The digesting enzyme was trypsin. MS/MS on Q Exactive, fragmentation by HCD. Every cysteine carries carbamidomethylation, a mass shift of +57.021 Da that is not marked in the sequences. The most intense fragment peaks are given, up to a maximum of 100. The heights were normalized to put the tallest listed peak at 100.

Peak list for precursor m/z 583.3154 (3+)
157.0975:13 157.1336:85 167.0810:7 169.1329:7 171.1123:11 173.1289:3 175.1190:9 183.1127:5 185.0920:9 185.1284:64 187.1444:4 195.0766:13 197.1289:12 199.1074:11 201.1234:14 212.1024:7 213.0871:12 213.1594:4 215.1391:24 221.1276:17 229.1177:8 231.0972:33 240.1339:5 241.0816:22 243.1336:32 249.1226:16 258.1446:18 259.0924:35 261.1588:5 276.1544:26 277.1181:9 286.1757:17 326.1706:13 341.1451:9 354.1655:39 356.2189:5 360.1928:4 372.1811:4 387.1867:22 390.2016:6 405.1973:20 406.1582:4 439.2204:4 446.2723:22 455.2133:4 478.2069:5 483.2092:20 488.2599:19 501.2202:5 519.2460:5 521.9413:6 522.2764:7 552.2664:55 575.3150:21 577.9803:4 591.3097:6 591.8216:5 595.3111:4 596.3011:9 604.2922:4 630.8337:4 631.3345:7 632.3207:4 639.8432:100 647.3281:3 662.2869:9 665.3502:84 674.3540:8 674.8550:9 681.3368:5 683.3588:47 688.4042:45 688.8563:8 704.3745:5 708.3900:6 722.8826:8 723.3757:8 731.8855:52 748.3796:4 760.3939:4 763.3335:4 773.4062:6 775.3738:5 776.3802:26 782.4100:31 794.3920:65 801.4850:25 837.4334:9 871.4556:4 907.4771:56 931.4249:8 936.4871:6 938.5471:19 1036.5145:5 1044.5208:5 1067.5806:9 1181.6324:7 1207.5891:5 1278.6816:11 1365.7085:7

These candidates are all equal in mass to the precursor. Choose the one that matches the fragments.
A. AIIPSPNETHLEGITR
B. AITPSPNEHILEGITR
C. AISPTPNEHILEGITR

AITPSPNEHILEGITR (B). Totals of matched b and y ions: 6 for A, 16 for B and 13 for C.

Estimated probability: 0.99
Fragment assignments:
- y1, 175.1190
- y4, 446.2723
- y5, 575.3150
- y6, 688.4042
- y7, 801.4850
- y8, 938.5471
- y9, 1067.5806
- y10, 1181.6324
- y11, 1278.6816
- y11 2+, 639.8432
- y12, 1365.7085
- y12 2+, 683.3588
- y13 2+, 731.8855
- y13 3+, 488.2599
- y14 2+, 782.4100
- y14 3+, 521.9413
- b2, 185.1284
- b3, 286.1757
- y11-H2O 2+, 630.8337
- y11-NH3 2+, 631.3345
- y12-H2O 2+, 674.3540
- y13-H2O 2+, 722.8826
- y13-NH3 2+, 723.3757
- y14-H2O 2+, 773.4062
- a2, 157.1336
- internal PNE, 341.1451
- internal ILE, 356.2189
- internal PNEH, 478.2069
- internal PSPNEH, 662.2869
- internal PNEHIL, 704.3745
- y14 3+ iso1, 522.2764
- y12-H2O 2+ iso1, 674.8550
Apparently also in the isolation window: EELELFEEK, 2+, precursor 583.29. Ions: b2 259.0924, y2 276.1544, y3 405.1973, b4 501.2202, y4 552.2664, y5 665.3502, y6 794.3920, y7 907.4771, y8 1036.5145